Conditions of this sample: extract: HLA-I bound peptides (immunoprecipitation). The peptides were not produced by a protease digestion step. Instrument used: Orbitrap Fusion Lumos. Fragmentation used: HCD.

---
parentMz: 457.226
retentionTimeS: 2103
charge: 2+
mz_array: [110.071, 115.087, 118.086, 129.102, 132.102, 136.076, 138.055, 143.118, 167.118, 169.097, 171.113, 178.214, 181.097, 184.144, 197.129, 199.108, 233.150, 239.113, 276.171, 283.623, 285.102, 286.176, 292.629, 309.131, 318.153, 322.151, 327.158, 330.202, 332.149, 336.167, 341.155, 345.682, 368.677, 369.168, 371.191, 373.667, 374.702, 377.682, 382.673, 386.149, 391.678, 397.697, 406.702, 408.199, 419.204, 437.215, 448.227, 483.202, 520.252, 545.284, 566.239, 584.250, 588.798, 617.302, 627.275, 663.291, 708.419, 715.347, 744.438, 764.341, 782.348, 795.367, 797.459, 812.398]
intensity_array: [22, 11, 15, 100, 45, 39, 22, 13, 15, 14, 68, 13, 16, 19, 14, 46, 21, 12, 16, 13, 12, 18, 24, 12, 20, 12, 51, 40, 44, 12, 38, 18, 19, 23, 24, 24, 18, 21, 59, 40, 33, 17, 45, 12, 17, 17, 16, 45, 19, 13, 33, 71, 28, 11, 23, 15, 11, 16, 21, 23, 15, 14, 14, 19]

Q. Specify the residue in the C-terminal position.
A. L/I = leucine or isoleucine.

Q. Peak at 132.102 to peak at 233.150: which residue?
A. The residue mass of threonine (T) is 101.048, which matches the gap of 101.048.

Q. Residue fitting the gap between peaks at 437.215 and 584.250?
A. Observed difference: 147.035. Matching residue: methionine (M) with oxidation. Residue mass: 147.035.

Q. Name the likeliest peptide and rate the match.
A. TPTHM[Oxidation]PTI 98%

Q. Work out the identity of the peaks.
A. y1 +I = 132.102, y2 +T = 233.150, y3 +P = 330.202, y6 +THM[Oxidation] = 715.347, y7 +P = 812.398, y7²⁺ = 406.702, b2 +TP = 199.108, b4 +TH = 437.215, b5 +M[Oxidation] = 584.250, b5²⁺ = 292.629, b6²⁺ +P = 341.155, b7 +T = 782.348, b7²⁺ = 391.678, y7-CH4SO²⁺ = 374.702, y7-H2O²⁺ = 397.697, b2-H2O = 181.097, b4-H2O = 419.204, b5-CH4SO = 520.252, b5-H2O = 566.239, b5-H2O²⁺ = 283.623, b6-CH4SO = 617.302, b6-H2O = 663.291, b6-H2O²⁺ = 332.149, b7-H2O = 764.341, b7-H2O²⁺ = 382.673, a2 = 171.113, internal TH = 239.113, internal HM[Oxidation] = 285.102, internal PTH = 336.167, internal THM[Oxidation] = 386.149, internal PTHM[Oxidation] = 483.202, imm H = 110.071

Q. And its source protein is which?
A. Ubiquitin carboxyl-terminal hydrolase 36 (USP36, Q9P275), residues 521 to 528.